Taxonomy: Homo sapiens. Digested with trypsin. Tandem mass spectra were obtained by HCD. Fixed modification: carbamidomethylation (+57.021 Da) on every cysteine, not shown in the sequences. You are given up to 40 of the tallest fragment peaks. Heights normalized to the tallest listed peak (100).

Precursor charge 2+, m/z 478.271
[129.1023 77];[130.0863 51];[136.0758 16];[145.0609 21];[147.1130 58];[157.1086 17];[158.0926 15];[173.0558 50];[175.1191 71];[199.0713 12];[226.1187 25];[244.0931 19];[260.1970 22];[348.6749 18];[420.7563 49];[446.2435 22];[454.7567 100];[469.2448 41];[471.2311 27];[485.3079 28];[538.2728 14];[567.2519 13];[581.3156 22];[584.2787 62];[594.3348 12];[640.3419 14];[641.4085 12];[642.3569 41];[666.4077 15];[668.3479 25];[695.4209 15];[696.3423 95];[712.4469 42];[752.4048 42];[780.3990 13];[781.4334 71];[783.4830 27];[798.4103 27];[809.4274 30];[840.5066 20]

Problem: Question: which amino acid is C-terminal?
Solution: Residue: lysine (K).

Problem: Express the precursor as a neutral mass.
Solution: First m/z − 1.00728, then × 2: 954.527 Da.

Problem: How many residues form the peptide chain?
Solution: Its length is 9 residues.

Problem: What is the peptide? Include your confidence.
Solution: {"N(deam)GAARPQIK": "99%"}

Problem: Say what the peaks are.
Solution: 147.11: y1 +K, 260.20: y2 +I, 485.31: y4 +PQ, 641.41: y5 +R, 712.45: y6 +A, 783.48: y7 +A, 840.51: y8 +G, 420.76: y8++, 173.06: b2 +N(deam)G, 244.09: b3 +A, 471.23: b5 +AR, 696.34: b7 +PQ, 348.67: b7++, 809.43: b8 +I, 129.10: y1-H2O, 130.09: y1-NH3, 695.42: y6-NH3, 145.06: a2, 668.35: a7, 781.43: a8, 226.12: internal PQ

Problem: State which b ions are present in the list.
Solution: b2, b3, b5, b7 and b8.

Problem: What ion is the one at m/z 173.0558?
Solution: Assignment for m/z 173.0558: b2, i.e. the first 2 residues (NG), charge 1+.

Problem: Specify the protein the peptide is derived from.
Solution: Sphingomyelin phosphodiesterase 3 (SMPD3, Q9NY59), residues 160 to 168.